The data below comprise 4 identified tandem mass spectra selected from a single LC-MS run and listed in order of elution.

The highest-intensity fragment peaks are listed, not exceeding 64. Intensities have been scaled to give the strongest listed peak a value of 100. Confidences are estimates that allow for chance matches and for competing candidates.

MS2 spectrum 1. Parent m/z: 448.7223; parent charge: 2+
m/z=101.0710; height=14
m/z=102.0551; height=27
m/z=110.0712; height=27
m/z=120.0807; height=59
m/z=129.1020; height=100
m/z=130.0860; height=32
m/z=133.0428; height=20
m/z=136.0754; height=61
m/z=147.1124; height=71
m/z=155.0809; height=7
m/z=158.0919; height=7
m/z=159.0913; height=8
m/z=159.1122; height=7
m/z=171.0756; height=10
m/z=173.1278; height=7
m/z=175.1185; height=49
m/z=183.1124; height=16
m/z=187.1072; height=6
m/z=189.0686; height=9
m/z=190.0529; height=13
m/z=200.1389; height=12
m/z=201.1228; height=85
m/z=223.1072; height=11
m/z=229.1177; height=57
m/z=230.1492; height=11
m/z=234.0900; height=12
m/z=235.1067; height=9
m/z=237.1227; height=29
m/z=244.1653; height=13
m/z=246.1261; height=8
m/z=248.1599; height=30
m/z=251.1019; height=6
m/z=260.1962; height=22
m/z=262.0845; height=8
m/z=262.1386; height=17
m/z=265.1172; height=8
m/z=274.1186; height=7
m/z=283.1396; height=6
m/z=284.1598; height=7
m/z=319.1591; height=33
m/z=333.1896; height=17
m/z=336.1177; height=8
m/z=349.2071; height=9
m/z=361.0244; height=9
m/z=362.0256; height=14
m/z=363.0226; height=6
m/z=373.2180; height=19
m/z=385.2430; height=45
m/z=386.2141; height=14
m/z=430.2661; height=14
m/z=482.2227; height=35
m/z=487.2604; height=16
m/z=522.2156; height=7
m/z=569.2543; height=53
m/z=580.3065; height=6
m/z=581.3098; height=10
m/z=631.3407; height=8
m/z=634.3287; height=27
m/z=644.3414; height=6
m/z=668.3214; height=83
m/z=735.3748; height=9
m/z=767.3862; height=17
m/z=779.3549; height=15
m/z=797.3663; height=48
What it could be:
#1 VEVSYGDK | 99%
Elemental formula: C39H61N9O15 | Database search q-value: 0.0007
Fragment annotation:
m/z=101.0710; height=14; assignment=unknown
m/z=102.0551; height=27; assignment=imm. E
m/z=110.0712; height=27; assignment=unknown
m/z=120.0807; height=59; assignment=unknown
m/z=129.1020; height=100; assignment=y1-H2O
m/z=130.0860; height=32; assignment=y1-NH3
m/z=133.0428; height=20; assignment=unknown
m/z=136.0754; height=61; assignment=imm. Y
m/z=147.1124; height=71; assignment=y1
m/z=155.0809; height=7; assignment=unknown
m/z=158.0919; height=7; assignment=unknown
m/z=159.0913; height=8; assignment=unknown
m/z=159.1122; height=7; assignment=VS-CO internal
m/z=171.0756; height=10; assignment=unknown
m/z=173.1278; height=7; assignment=unknown
m/z=175.1185; height=49; assignment=unknown
m/z=183.1124; height=16; assignment=unknown
m/z=187.1072; height=6; assignment=VS internal
m/z=189.0686; height=9; assignment=unknown
m/z=190.0529; height=13; assignment=unknown
m/z=200.1389; height=12; assignment=unknown
m/z=201.1228; height=85; assignment=a2
m/z=223.1072; height=11; assignment=SY-CO internal
m/z=229.1177; height=57; assignment=b2
m/z=230.1492; height=11; assignment=unknown
m/z=234.0900; height=12; assignment=unknown
m/z=235.1067; height=9; assignment=unknown
m/z=237.1227; height=29; assignment=unknown
m/z=244.1653; height=13; assignment=unknown
m/z=246.1261; height=8; assignment=unknown
m/z=248.1599; height=30; assignment=unknown
m/z=251.1019; height=6; assignment=SY internal
m/z=260.1962; height=22; assignment=unknown
m/z=262.0845; height=8; assignment=unknown
m/z=262.1386; height=17; assignment=y2
m/z=265.1172; height=8; assignment=unknown
m/z=274.1186; height=7; assignment=unknown
m/z=283.1396; height=6; assignment=unknown
m/z=284.1598; height=7; assignment=unknown
m/z=319.1591; height=33; assignment=y3
m/z=333.1896; height=17; assignment=unknown
m/z=336.1177; height=8; assignment=YGD internal
m/z=349.2071; height=9; assignment=unknown
m/z=361.0244; height=9; assignment=unknown
m/z=362.0256; height=14; assignment=unknown
m/z=363.0226; height=6; assignment=unknown
m/z=373.2180; height=19; assignment=unknown
m/z=385.2430; height=45; assignment=unknown
m/z=386.2141; height=14; assignment=unknown
m/z=430.2661; height=14; assignment=unknown
m/z=482.2227; height=35; assignment=y4
m/z=487.2604; height=16; assignment=unknown
m/z=522.2156; height=7; assignment=unknown
m/z=569.2543; height=53; assignment=y5
m/z=580.3065; height=6; assignment=unknown
m/z=581.3098; height=10; assignment=unknown
m/z=631.3407; height=8; assignment=unknown
m/z=634.3287; height=27; assignment=unknown
m/z=644.3414; height=6; assignment=unknown
m/z=668.3214; height=83; assignment=y6
m/z=735.3748; height=9; assignment=unknown
m/z=767.3862; height=17; assignment=unknown
m/z=779.3549; height=15; assignment=y7-H2O
m/z=797.3663; height=48; assignment=y7

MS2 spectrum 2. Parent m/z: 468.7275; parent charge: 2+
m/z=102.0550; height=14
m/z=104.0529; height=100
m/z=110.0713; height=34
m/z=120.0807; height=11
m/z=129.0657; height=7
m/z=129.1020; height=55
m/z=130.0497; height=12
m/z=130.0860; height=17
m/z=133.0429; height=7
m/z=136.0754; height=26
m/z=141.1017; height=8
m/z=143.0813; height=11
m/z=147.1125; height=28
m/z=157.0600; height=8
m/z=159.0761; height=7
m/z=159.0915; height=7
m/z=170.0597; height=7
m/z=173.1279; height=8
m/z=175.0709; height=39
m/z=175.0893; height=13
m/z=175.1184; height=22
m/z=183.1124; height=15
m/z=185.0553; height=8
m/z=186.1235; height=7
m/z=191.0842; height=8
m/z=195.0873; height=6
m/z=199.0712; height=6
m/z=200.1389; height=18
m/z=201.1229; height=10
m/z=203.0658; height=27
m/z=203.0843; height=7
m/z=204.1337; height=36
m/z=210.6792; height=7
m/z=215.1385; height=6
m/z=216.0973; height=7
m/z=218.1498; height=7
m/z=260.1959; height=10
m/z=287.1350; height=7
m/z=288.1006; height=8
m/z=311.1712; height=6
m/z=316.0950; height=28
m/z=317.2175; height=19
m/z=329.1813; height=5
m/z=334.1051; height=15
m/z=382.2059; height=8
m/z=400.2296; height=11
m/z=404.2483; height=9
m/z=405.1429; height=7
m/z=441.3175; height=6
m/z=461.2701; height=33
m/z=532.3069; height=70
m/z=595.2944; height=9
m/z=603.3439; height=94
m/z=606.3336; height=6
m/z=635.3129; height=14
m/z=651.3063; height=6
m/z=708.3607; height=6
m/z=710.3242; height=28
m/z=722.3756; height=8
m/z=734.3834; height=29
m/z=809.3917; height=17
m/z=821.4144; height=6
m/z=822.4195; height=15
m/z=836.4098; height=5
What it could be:
#1 DSMAAGSLGK | 99%
Elemental formula: C37H65N11O15S | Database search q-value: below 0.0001
Fragment annotation:
m/z=102.0550; height=14; assignment=unknown
m/z=104.0529; height=100; assignment=imm. M
m/z=110.0713; height=34; assignment=unknown
m/z=120.0807; height=11; assignment=unknown
m/z=129.0657; height=7; assignment=AG internal
m/z=129.1020; height=55; assignment=y1-H2O
m/z=130.0497; height=12; assignment=unknown
m/z=130.0860; height=17; assignment=y1-NH3
m/z=133.0429; height=7; assignment=unknown
m/z=136.0754; height=26; assignment=unknown
m/z=141.1017; height=8; assignment=unknown
m/z=143.0813; height=11; assignment=AA internal
m/z=147.1125; height=28; assignment=y1
m/z=157.0600; height=8; assignment=unknown
m/z=159.0761; height=7; assignment=unknown
m/z=159.0915; height=7; assignment=unknown
m/z=170.0597; height=7; assignment=unknown
m/z=173.1279; height=8; assignment=SL-CO internal
m/z=175.0709; height=39; assignment=a2
m/z=175.0893; height=13; assignment=MA-CO internal
m/z=175.1184; height=22; assignment=unknown
m/z=183.1124; height=15; assignment=SL-H2O internal
m/z=185.0553; height=8; assignment=b2-H2O
m/z=186.1235; height=7; assignment=y2-H2O
m/z=191.0842; height=8; assignment=unknown
m/z=195.0873; height=6; assignment=unknown
m/z=199.0712; height=6; assignment=unknown
m/z=200.1389; height=18; assignment=unknown
m/z=201.1229; height=10; assignment=SL internal
m/z=203.0658; height=27; assignment=b2
m/z=203.0843; height=7; assignment=MA internal
m/z=204.1337; height=36; assignment=y2
m/z=210.6792; height=7; assignment=unknown
m/z=215.1385; height=6; assignment=unknown
m/z=216.0973; height=7; assignment=AGS internal
m/z=218.1498; height=7; assignment=unknown
m/z=260.1959; height=10; assignment=unknown
m/z=287.1350; height=7; assignment=AAGS internal
m/z=288.1006; height=8; assignment=unknown
m/z=311.1712; height=6; assignment=unknown
m/z=316.0950; height=28; assignment=b3-H2O
m/z=317.2175; height=19; assignment=y3
m/z=329.1813; height=5; assignment=AGSL internal
m/z=334.1051; height=15; assignment=b3
m/z=382.2059; height=8; assignment=unknown
m/z=400.2296; height=11; assignment=unknown
m/z=404.2483; height=9; assignment=y4
m/z=405.1429; height=7; assignment=b4
m/z=441.3175; height=6; assignment=unknown
m/z=461.2701; height=33; assignment=y5
m/z=532.3069; height=70; assignment=y6
m/z=595.2944; height=9; assignment=unknown
m/z=603.3439; height=94; assignment=y7
m/z=606.3336; height=6; assignment=unknown
m/z=635.3129; height=14; assignment=unknown
m/z=651.3063; height=6; assignment=unknown
m/z=708.3607; height=6; assignment=unknown
m/z=710.3242; height=28; assignment=unknown
m/z=722.3756; height=8; assignment=unknown
m/z=734.3834; height=29; assignment=y8
m/z=809.3917; height=17; assignment=unknown
m/z=821.4144; height=6; assignment=y9
m/z=822.4195; height=15; assignment=unknown
m/z=836.4098; height=5; assignment=unknown

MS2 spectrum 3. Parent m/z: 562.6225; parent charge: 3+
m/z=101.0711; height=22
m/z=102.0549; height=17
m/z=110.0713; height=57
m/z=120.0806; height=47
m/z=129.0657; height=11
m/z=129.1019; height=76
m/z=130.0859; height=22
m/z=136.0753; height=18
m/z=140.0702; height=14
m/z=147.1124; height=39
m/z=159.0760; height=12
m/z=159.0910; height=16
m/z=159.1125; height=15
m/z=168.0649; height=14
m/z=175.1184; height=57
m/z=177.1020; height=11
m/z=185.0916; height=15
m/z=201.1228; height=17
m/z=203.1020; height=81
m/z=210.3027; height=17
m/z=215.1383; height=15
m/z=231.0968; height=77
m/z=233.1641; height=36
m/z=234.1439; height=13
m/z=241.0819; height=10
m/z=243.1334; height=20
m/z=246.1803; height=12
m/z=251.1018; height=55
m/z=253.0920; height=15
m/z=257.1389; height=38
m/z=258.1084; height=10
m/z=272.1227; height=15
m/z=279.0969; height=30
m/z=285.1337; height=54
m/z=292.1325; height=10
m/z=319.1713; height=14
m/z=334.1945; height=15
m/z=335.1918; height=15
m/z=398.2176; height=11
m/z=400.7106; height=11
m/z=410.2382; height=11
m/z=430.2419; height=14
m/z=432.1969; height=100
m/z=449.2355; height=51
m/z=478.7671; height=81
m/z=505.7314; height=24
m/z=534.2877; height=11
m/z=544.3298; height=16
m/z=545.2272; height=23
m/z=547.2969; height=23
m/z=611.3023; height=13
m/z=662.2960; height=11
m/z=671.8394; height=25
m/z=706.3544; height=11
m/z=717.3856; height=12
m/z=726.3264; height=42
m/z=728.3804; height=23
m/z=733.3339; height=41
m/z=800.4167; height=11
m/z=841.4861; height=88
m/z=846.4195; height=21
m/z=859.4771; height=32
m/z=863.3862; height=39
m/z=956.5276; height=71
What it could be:
#1 TEIEEQPPSKPFQR | 90%
Elemental formula: C74H116N20O25 | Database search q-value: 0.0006
Fragment annotation:
m/z=101.0711; height=22; assignment=imm. Q
m/z=102.0549; height=17; assignment=imm. E
m/z=110.0713; height=57; assignment=unknown
m/z=120.0806; height=47; assignment=imm. F
m/z=129.0657; height=11; assignment=unknown
m/z=129.1019; height=76; assignment=unknown
m/z=130.0859; height=22; assignment=unknown
m/z=136.0753; height=18; assignment=unknown
m/z=140.0702; height=14; assignment=unknown
m/z=147.1124; height=39; assignment=unknown
m/z=159.0760; height=12; assignment=unknown
m/z=159.0910; height=16; assignment=unknown
m/z=159.1125; height=15; assignment=unknown
m/z=168.0649; height=14; assignment=unknown
m/z=175.1184; height=57; assignment=y1
m/z=177.1020; height=11; assignment=unknown
m/z=185.0916; height=15; assignment=unknown
m/z=201.1228; height=17; assignment=unknown
m/z=203.1020; height=81; assignment=a2
m/z=210.3027; height=17; assignment=unknown
m/z=215.1383; height=15; assignment=unknown
m/z=231.0968; height=77; assignment=b2
m/z=233.1641; height=36; assignment=unknown
m/z=234.1439; height=13; assignment=unknown
m/z=241.0819; height=10; assignment=unknown
m/z=243.1334; height=20; assignment=unknown
m/z=246.1803; height=12; assignment=unknown
m/z=251.1018; height=55; assignment=unknown
m/z=253.0920; height=15; assignment=unknown
m/z=257.1389; height=38; assignment=unknown
m/z=258.1084; height=10; assignment=unknown
m/z=272.1227; height=15; assignment=unknown
m/z=279.0969; height=30; assignment=unknown
m/z=285.1337; height=54; assignment=unknown
m/z=292.1325; height=10; assignment=unknown
m/z=319.1713; height=14; assignment=unknown
m/z=334.1945; height=15; assignment=unknown
m/z=335.1918; height=15; assignment=unknown
m/z=398.2176; height=11; assignment=unknown
m/z=400.7106; height=11; assignment=unknown
m/z=410.2382; height=11; assignment=PPSK internal
m/z=430.2419; height=14; assignment=y7++
m/z=432.1969; height=100; assignment=unknown
m/z=449.2355; height=51; assignment=unknown
m/z=478.7671; height=81; assignment=y8++
m/z=505.7314; height=24; assignment=unknown
m/z=534.2877; height=11; assignment=y9-NH3++
m/z=544.3298; height=16; assignment=unknown
m/z=545.2272; height=23; assignment=unknown
m/z=547.2969; height=23; assignment=y4
m/z=611.3023; height=13; assignment=unknown
m/z=662.2960; height=11; assignment=unknown
m/z=671.8394; height=25; assignment=y11++
m/z=706.3544; height=11; assignment=unknown
m/z=717.3856; height=12; assignment=unknown
m/z=726.3264; height=42; assignment=unknown
m/z=728.3804; height=23; assignment=y12++
m/z=733.3339; height=41; assignment=unknown
m/z=800.4167; height=11; assignment=unknown
m/z=841.4861; height=88; assignment=unknown
m/z=846.4195; height=21; assignment=unknown
m/z=859.4771; height=32; assignment=y7
m/z=863.3862; height=39; assignment=unknown
m/z=956.5276; height=71; assignment=y8
Probable second peptide in the scan: LFHDFETSK, 2+, precursor 562.28. Ions: y1 147.1124, y2 234.1439, y3 335.1918, b3 398.2176, y5 611.3023, y6 726.3264, y7 863.3862

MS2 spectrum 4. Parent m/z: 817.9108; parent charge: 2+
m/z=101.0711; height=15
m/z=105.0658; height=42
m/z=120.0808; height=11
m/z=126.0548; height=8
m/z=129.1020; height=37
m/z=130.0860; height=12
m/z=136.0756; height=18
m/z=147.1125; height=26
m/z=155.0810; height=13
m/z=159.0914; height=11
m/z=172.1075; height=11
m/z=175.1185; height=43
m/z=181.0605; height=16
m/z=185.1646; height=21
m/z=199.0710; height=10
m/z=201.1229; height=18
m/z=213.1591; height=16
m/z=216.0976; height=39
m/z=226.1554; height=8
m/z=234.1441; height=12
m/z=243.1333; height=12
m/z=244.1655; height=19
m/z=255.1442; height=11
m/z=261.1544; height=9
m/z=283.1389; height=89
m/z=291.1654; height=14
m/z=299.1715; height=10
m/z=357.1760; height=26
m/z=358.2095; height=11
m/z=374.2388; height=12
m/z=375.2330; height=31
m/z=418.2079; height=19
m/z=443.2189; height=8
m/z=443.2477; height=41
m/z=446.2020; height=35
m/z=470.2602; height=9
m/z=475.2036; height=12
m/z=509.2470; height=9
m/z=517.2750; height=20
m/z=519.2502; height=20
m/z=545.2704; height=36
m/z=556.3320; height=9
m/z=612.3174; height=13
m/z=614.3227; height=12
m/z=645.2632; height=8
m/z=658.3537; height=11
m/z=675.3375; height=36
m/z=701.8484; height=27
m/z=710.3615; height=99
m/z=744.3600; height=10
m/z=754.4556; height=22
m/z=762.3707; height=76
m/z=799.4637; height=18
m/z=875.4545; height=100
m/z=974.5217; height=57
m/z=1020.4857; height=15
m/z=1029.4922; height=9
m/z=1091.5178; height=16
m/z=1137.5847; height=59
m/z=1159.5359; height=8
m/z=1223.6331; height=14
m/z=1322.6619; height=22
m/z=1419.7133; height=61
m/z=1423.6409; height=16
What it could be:
#1 SQPGQYVLSGVNNGSK | 99%
Elemental formula: C69H111N21O25 | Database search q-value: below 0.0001
Fragment annotation:
m/z=101.0711; height=15; assignment=imm. Q
m/z=105.0658; height=42; assignment=unknown
m/z=120.0808; height=11; assignment=unknown
m/z=126.0548; height=8; assignment=unknown
m/z=129.1020; height=37; assignment=y1-H2O
m/z=130.0860; height=12; assignment=y1-NH3
m/z=136.0756; height=18; assignment=imm. Y
m/z=147.1125; height=26; assignment=y1
m/z=155.0810; height=13; assignment=PG internal
m/z=159.0914; height=11; assignment=unknown
m/z=172.1075; height=11; assignment=unknown
m/z=175.1185; height=43; assignment=unknown
m/z=181.0605; height=16; assignment=unknown
m/z=185.1646; height=21; assignment=VL-CO internal
m/z=199.0710; height=10; assignment=b2-NH3
m/z=201.1229; height=18; assignment=LS internal
m/z=213.1591; height=16; assignment=VL internal
m/z=216.0976; height=39; assignment=b2
m/z=226.1554; height=8; assignment=unknown
m/z=234.1441; height=12; assignment=y2
m/z=243.1333; height=12; assignment=unknown
m/z=244.1655; height=19; assignment=unknown
m/z=255.1442; height=11; assignment=unknown
m/z=261.1544; height=9; assignment=unknown
m/z=283.1389; height=89; assignment=QPG internal
m/z=291.1654; height=14; assignment=y3
m/z=299.1715; height=10; assignment=unknown
m/z=357.1760; height=26; assignment=unknown
m/z=358.2095; height=11; assignment=unknown
m/z=374.2388; height=12; assignment=unknown
m/z=375.2330; height=31; assignment=unknown
m/z=418.2079; height=19; assignment=unknown
m/z=443.2189; height=8; assignment=unknown
m/z=443.2477; height=41; assignment=unknown
m/z=446.2020; height=35; assignment=PGQY internal
m/z=470.2602; height=9; assignment=unknown
m/z=475.2036; height=12; assignment=unknown
m/z=509.2470; height=9; assignment=unknown
m/z=517.2750; height=20; assignment=unknown
m/z=519.2502; height=20; assignment=y5
m/z=545.2704; height=36; assignment=PGQYV internal
m/z=556.3320; height=9; assignment=unknown
m/z=612.3174; height=13; assignment=unknown
m/z=614.3227; height=12; assignment=unknown
m/z=645.2632; height=8; assignment=unknown
m/z=658.3537; height=11; assignment=PGQYVL internal
m/z=675.3375; height=36; assignment=y7
m/z=701.8484; height=27; assignment=y14-NH3++
m/z=710.3615; height=99; assignment=y14++
m/z=744.3600; height=10; assignment=y8-H2O
m/z=754.4556; height=22; assignment=unknown
m/z=762.3707; height=76; assignment=y8
m/z=799.4637; height=18; assignment=unknown
m/z=875.4545; height=100; assignment=y9
m/z=974.5217; height=57; assignment=y10
m/z=1020.4857; height=15; assignment=unknown
m/z=1029.4922; height=9; assignment=unknown
m/z=1091.5178; height=16; assignment=unknown
m/z=1137.5847; height=59; assignment=y11
m/z=1159.5359; height=8; assignment=unknown
m/z=1223.6331; height=14; assignment=unknown
m/z=1322.6619; height=22; assignment=y13
m/z=1419.7133; height=61; assignment=y14
m/z=1423.6409; height=16; assignment=unknown

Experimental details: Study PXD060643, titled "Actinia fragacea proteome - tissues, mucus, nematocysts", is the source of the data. Organism: Actinia fragacea. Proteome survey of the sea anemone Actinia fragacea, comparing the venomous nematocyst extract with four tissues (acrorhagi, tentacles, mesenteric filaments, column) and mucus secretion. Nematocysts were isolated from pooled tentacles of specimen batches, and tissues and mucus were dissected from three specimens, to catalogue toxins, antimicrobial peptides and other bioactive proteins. Sample details: material: nematocysts; extract: SDT buffer protein extract, trypsin digest. Digest: trypsin. Spectra were acquired on Q Exactive HF.